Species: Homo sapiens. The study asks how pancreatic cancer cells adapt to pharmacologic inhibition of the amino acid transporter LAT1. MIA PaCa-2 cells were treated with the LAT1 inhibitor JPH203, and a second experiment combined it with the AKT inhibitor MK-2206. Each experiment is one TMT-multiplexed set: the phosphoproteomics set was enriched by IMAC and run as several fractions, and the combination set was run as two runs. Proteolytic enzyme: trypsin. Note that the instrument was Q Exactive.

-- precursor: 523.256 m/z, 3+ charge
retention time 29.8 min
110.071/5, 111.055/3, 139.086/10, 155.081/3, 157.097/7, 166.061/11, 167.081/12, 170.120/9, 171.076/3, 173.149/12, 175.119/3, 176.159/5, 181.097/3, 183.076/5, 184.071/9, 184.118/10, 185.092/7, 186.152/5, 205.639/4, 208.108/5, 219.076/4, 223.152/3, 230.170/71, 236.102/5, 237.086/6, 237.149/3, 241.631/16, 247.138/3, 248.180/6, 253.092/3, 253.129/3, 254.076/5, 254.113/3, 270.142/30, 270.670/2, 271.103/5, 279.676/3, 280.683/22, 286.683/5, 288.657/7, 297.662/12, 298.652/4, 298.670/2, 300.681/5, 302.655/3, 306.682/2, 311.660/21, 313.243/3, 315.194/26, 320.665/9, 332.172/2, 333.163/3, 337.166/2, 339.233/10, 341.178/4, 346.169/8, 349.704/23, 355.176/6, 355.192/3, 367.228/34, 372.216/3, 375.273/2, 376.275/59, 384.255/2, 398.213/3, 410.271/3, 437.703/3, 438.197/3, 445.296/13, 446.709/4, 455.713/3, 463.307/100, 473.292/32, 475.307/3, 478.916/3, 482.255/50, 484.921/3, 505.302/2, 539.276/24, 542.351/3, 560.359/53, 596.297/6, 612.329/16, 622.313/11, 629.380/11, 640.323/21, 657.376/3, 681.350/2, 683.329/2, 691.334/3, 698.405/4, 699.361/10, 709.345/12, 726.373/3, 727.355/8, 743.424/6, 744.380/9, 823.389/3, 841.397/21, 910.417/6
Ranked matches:
1. [+229.1629]-HDGTSNS[+79.9663]PSK[+229.1629] [fair]
2. [+229.1629]-HDGTS[+79.9663]NSPSK[+229.1629] [speculative]
Protein's organism: Homo sapiens
Fragment annotation (best match): 463.307: y2, 230.170: tag ion, 376.275: y1, 560.359: y3, 482.255: b2, 367.228: b1, 270.142: b3²⁺, 315.194: y4-H3PO4²⁺, 539.276: b3, 280.683: y3²⁺, 311.660: b4-H2O²⁺, 640.323: b4, 841.397: b6, 612.329: a4, 241.631: b2²⁺, 445.296: y2-H2O, 167.081: internal-PS-H2O, 709.345: b5-H2O, 622.313: b4-H2O, 629.380: y4-H3PO4, 339.233: a1, 699.361: a5, 184.118: b1²⁺, 320.665: b4²⁺, 727.355: b5, 185.092: internal-PS, 157.097: internal-PS-CO, 743.424: y5-H3PO4, 910.417: b7-H3PO4, 355.176: b5-H2O²⁺, 110.071: immonium H, 372.216: y5-H3PO4²⁺, 223.152: y2-H2O²⁺, 542.351: y3-H2O, 455.713: b7-H3PO4²⁺, 823.389: b6-H2O